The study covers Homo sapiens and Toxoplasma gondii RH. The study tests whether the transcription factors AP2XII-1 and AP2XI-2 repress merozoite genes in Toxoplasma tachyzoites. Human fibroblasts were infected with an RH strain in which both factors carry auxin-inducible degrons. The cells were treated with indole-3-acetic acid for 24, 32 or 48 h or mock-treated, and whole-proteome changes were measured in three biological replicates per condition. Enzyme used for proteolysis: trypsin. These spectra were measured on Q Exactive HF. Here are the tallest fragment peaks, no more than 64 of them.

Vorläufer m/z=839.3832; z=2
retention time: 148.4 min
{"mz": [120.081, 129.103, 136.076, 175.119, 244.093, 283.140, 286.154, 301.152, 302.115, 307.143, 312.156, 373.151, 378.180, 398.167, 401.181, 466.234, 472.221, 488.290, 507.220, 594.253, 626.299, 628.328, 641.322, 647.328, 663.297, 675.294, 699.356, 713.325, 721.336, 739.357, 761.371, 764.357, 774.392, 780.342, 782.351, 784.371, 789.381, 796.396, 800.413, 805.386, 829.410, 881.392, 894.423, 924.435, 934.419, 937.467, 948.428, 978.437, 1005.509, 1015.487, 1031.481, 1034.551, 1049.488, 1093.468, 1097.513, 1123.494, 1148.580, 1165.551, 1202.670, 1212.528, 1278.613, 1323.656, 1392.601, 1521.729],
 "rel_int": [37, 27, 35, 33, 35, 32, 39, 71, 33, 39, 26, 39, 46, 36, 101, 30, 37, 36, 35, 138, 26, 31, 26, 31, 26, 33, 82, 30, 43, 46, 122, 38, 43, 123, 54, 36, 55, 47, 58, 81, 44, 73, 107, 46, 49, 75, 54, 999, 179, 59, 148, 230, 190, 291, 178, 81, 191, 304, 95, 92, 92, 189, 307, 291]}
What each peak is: 507.220: y4, 594.253: y5 +S, 780.342: y6 +W, 881.392: y7 +T, 978.437: y8 +P, 1093.468: y9 +D, 1392.601: y12 +DAL, 286.154: b2 +VW, 401.181: b3 +D, 472.221: b4 +A, 129.103: y1-18, 373.151: internal WDA
Proposed peptide: VWDALDPTWSC(+57.02)AEK
Reliability: 99%
Close rivals: none
PTMs: carbamidomethylation on C11 | Elemental formula: C75H108N18O24S | Calculated mass: 1676.7505 Da | Intensity explained: 35% | Cleavages seen: 9 of 13 | Precursor neutral mass: 1676.752 Da